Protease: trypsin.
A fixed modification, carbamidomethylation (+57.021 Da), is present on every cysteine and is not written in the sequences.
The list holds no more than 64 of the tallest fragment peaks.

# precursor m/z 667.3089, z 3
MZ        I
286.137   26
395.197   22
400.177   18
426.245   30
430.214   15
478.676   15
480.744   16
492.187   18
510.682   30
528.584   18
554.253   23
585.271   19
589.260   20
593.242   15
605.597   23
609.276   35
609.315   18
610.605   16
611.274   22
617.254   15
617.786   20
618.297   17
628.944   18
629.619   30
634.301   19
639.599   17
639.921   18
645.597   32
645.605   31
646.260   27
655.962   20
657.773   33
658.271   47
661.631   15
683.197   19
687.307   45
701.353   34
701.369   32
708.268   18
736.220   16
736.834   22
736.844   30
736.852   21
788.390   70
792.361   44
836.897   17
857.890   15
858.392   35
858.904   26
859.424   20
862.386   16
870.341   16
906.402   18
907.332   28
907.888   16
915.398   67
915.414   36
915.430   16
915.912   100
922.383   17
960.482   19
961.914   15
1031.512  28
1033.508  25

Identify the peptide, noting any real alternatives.
AVDNQVY[+79.9663]VATASPARDDK
Estimated probability: 99%
Not ruled out: -

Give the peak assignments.
y6	701.353
y7	788.390
y8	859.424
y8^2+	430.214
y9	960.482
y9^2+	480.744
y10	1031.512
y12^2+	687.307
y13^2+	736.844
y15^2+	857.890
y16^2+	915.414
y16^3+	610.605
b3	286.137
b4	400.177
b7	870.341
y14-17^2+	792.361
y16-18^2+	906.402
prec-17^3+	661.631